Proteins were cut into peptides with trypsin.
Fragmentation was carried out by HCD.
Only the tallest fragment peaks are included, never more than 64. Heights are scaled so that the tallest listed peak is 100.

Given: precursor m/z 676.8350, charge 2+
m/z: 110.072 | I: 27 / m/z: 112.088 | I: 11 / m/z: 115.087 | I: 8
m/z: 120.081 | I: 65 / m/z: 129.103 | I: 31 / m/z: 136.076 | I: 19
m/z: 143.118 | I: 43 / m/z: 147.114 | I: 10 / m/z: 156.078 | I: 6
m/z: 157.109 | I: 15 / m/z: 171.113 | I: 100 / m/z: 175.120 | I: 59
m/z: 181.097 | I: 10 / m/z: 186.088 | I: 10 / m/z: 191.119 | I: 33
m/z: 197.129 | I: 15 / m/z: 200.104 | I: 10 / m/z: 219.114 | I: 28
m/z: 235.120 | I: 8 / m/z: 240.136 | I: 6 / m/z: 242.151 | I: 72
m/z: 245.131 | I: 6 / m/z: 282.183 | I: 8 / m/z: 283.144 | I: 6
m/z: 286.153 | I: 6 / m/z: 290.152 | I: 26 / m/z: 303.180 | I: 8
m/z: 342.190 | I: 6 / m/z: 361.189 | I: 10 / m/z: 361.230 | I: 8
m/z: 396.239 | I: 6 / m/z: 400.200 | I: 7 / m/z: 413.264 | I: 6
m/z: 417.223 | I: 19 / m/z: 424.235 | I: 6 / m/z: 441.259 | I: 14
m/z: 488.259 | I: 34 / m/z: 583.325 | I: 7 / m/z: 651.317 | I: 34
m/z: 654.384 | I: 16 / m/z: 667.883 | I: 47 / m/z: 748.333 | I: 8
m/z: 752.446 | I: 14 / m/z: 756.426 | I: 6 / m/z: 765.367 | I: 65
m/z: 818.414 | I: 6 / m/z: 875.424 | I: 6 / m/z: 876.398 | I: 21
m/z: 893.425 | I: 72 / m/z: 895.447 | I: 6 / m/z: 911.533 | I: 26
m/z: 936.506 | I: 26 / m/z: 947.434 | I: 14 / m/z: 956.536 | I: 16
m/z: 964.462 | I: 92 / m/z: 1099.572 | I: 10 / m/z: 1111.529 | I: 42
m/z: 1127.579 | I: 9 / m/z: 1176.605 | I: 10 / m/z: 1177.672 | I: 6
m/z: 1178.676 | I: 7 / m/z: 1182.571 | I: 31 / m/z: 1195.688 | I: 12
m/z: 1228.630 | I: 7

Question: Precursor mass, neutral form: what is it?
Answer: The expression (m/z − 1.00728) × 2 evaluates to 1351.655 Da.

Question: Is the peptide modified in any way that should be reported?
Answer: No, nothing to report.

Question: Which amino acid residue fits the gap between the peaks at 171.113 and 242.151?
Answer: It works out to 71.038, which fits alanine (A) (residue mass 71.037).

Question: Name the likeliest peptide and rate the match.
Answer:
#1 VAAFAQNYANQR [90%]

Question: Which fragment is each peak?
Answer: 112.09 is immonium R-17, 120.08 is immonium F, 136.08 is immonium Y, 143.12 is a2, 157.11 is y1-18, 171.11 is b2, 175.12 is y1, 186.09 is int(AN), 191.12 is int(AF-28), 200.10 is int(AQ), 219.11 is int(AF), 242.15 is b3, 286.15 is y2-17, 290.15 is int(AAF), 303.18 is y2, 361.19 is int(AAFA), 400.20 is y3-17, 417.22 is y3, 488.26 is y4, 748.33 is y6-17, 765.37 is y6, 876.40 is y7-17, 893.43 is y7, 947.43 is y8-17, 964.46 is y8, 1111.53 is y9, 1182.57 is y10
Probably mixed in: RNAVPITPTLNR [z=2] - 342.19 is b3, 441.26 is b4, 752.45 is b7, 911.53 is y8, 1177.67 is b11, 1195.69 is y11